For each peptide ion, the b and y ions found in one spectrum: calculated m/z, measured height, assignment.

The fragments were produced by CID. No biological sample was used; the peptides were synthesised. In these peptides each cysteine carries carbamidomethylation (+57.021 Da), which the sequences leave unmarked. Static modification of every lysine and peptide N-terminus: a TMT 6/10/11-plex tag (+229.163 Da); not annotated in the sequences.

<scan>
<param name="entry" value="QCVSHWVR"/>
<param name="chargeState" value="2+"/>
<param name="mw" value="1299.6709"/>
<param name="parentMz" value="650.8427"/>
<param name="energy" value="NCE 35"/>
<mz_array>274.19 342.68 358.23 392.22 421.21 460.27 472.23 514.25 518.26 563.79 597.33 617.33 684.36 704.36 783.43 841.42 943.46 1027.50 1126.57</mz_array>
<intensity_array>7 1 43 2 94 29 10 94 43 62 44 57 50 67 35 100 96 46 88</intensity_array>
<label>"y2" "y5++" "b1" "y6++" "b5++" "y3" "y7++" "b6++" "b2" "b7++" "y4" "b3" "y5" "b4" "y6" "b5" "y7" "b6" "b7"</label>
</scan>

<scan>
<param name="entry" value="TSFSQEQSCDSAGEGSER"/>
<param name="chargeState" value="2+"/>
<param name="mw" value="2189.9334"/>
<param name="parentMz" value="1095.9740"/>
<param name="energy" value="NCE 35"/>
<mz_array>331.22 391.19 418.25 448.22 565.32 577.26 634.28 652.35 705.32 780.41 792.35 907.38 909.45 1037.51 1067.41 1124.54 1154.44 1282.50 1284.57 1399.60 1411.54 1486.63 1539.60 1557.67 1614.69 1626.63 1743.73 1773.70 1800.75 1860.73</mz_array>
<intensity_array>3 1 6 18 8 1 9 7 5 15 100 9 25 21 6 6 14 13 5 74 9 7 7 8 5 14 19 6 2 9</intensity_array>
<label>"b1" "y3" "b2" "y4" "b3" "y5" "y6" "b4" "y7" "b5" "y8" "y9" "b6" "b7" "y10" "b8" "y11" "y12" "b9" "b10" "y13" "b11" "y14" "b12" "b13" "y15" "b14" "y16" "b15" "y17"</label>
</scan>

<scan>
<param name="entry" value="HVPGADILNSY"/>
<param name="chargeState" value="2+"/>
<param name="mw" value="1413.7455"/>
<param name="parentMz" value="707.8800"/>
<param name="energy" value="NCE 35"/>
<mz_array>269.11 346.21 367.23 383.16 403.72 460.26 466.30 496.24 516.81 563.35 573.83 609.32 617.34 620.37 691.41 806.44 919.52 949.46 1032.60 1048.53 1146.65</mz_array>
<intensity_array>4 1 22 9 47 65 98 6 52 1 94 11 100 3 12 27 52 77 68 4 6</intensity_array>
<label>"y2" "b5++" "b1" "y3" "b6++" "b7++" "b2" "y4" "b8++" "b3" "b9++" "y5" "b10++" "b4" "b5" "b6" "b7" "y9" "b8" "y10" "b9"</label>
</scan>

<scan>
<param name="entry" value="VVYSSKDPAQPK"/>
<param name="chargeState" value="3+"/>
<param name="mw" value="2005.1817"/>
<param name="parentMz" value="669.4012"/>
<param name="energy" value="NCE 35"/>
<mz_array>301.20 329.24 376.28 428.31 473.33 561.85 591.37 601.39 619.36 621.38 703.41 708.42 767.44 769.48 789.95 839.48 884.50 1237.72</mz_array>
<intensity_array>2 4 2 3 17 3 2 2 100 2 4 2 11 39 5 9 1 2</intensity_array>
<label>"y3++" "b1" "y1" "b2" "y2" "b6++" "b3" "y3" "b7++" "y7++" "b9++" "y9++" "b10++" "y5" "y10++" "y11++" "y6" "b7"</label>
</scan>

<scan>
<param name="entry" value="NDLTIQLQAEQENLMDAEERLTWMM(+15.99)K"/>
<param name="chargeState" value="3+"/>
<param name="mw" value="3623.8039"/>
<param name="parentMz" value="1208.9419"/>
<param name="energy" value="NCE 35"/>
<mz_array>459.24 572.32 605.84 670.36 673.37 770.40 786.46 914.51 1006.99 1027.60 1135.54 1155.66 1226.69 1235.58 1286.13 1299.61 1355.74 1393.20 1420.18 1476.73 1483.80 1527.25 1539.79 1551.76 1583.79 1612.84 1641.31</mz_array>
<intensity_array>57 29 14 29 29 100 29 57 43 43 43 71 14 29 14 14 57 14 29 43 14 29 14 71 57 14 14</intensity_array>
<label>"b2" "b3" "y7++" "y8++" "b4" "y10++" "b5" "b6" "y14++" "b7" "y16++" "b8" "b9" "y18++" "b20++" "y19++" "b10" "b22++" "y21++" "y22++" "b11" "y23++" "y10" "b24++" "y24++" "b12" "y25++"</label>
</scan>

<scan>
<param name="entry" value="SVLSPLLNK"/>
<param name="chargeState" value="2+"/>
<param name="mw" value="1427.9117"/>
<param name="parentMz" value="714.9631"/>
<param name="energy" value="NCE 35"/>
<mz_array>317.20 376.28 407.27 416.27 490.32 507.33 529.35 556.87 603.40 616.39 813.54 826.52 900.57 939.61 1013.66 1053.65 1112.72</mz_array>
<intensity_array>19 16 2 41 20 1 52 1 19 60 100 16 72 17 47 13 14</intensity_array>
<label>"b1" "y1" "y5++" "b2" "y2" "y7++" "b3" "y8++" "y3" "b4" "y5" "b6" "y6" "b7" "y7" "b8" "y8"</label>
</scan>